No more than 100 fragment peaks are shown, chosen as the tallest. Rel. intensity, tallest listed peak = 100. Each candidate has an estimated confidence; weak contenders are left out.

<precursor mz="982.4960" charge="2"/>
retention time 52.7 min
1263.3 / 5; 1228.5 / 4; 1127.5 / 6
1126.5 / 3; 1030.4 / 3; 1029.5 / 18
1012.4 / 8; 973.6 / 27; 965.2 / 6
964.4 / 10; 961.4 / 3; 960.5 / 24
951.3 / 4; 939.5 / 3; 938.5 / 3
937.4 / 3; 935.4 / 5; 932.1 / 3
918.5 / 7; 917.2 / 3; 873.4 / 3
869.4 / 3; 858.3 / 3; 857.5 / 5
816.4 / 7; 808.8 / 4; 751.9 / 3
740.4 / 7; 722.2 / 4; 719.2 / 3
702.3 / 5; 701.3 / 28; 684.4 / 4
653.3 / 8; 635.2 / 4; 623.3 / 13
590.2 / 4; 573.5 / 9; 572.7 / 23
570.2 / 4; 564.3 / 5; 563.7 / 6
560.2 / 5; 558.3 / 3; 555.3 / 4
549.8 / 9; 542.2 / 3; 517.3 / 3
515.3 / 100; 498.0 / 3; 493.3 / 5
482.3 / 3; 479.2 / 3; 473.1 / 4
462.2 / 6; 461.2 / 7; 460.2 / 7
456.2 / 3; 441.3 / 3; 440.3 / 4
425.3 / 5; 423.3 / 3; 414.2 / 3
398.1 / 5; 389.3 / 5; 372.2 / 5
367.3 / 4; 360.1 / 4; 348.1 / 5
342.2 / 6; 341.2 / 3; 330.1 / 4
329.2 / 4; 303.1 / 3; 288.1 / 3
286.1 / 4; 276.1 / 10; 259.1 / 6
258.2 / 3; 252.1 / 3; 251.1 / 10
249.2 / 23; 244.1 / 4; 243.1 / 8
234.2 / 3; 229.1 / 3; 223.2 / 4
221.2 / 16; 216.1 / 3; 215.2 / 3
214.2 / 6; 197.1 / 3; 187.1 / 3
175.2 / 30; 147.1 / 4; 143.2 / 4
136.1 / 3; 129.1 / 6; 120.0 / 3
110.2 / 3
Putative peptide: TFVNQETN[+0.9840]GRDQLALTR, probability 0.90
Molecular formula: C82H134N26O30
Explained intensity: 53%
Cleavages seen: 11 of 16
Observed mass: 1962.977 Da
Order not shown by the fragments: T1-F2, N4-Q5, G9-R10, D11-L13
Annotation: 175.2 -> y1, 276.1 -> y2, 389.3 -> y3, 460.2 -> y4, 816.4 -> y7, 1029.5 -> y9, 515.3 -> y9++, 572.7 -> y10++, 249.2 -> b2, 348.1 -> b3, 590.2 -> b5, 719.2 -> b6, 935.4 -> b8, 258.2 -> y2-H2O, 259.1 -> y2-NH3, 372.2 -> y3-NH3, 555.3 -> y5-H2O, 684.4 -> y6-NH3, 1126.5 -> y10-H2O, 1127.5 -> y10-NH3, 221.2 -> a2, 964.4 -> a9, 623.3 -> y11++ or b11-H2O++, 701.3 -> y6 or b6-H2O, 973.6 -> prec-H2O++, 120.0 -> Imm-F, 1030.4 -> y9 13C

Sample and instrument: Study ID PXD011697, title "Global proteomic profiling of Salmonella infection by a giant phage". The sample under study is from Salmonella phage SPN3US. Sample details: material: cells; medium: M9CA medium with glucose. Peptides were generated by digestion with trypsin. Data acquired on Orbitrap Fusion Lumos. Expect fragment mass errors of up to 0.5 m/z.